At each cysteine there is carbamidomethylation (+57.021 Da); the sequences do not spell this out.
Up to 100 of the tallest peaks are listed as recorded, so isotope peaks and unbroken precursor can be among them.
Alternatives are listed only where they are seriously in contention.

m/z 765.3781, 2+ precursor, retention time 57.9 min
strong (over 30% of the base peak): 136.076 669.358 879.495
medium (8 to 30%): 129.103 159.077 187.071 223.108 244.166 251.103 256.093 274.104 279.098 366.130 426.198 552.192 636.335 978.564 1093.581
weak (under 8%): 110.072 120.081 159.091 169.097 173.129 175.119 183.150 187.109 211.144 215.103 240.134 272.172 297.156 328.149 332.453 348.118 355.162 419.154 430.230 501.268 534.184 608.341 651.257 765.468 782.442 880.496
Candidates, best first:
1. DASYDVPLPAAGEPK (prob. 99%)
Modifications: none
Molecular formula: C68H104N16O24
Calculated mass: 1528.7409 Da
Mass error: +0.5 ppm
Share of listed intensity explained: 90%
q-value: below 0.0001
Precursor neutral mass: 1528.742 Da
What each peak is: 244.166 y2, 430.230 y4, 501.268 y5, 669.358 y7, 782.442 y8, 879.495 y9, 978.564 y10, 1093.581 y11, 187.071 b2, 274.104 b3, 552.192 b5, 651.257 b6, 129.103 y1-H2O, 256.093 b3-H2O, 419.154 b4-H2O, 534.184 b5-H2O, 159.077 a2, 169.097 internal PA, 183.150 internal PL-CO, 187.109 internal DV-CO, 211.144 internal PL, 215.103 internal DV, 223.108 internal SY-CO, 240.134 internal PAA, 251.103 internal SY, 279.098 internal YD, 297.156 internal PAAG, 348.118 internal SYD-H2O, 355.162 internal AGEP, 366.130 internal SYD, 426.198 internal PAAGE, 136.076 immonium Y, 880.496 y9 iso1

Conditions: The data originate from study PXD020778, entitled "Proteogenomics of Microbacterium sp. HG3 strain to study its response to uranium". Sample source (organism): Microbacterium sp. The study examines the proteome of Microbacterium sp. HG3 exposed to 10 µM uranyl nitrate compared with unexposed control cultures. Samples were taken 30 min, 4 h and 24 h after exposure, and spectra were searched against a protein database derived from the strain's complete genome. enzyme=trypsin. Data acquired on Q Exactive HF.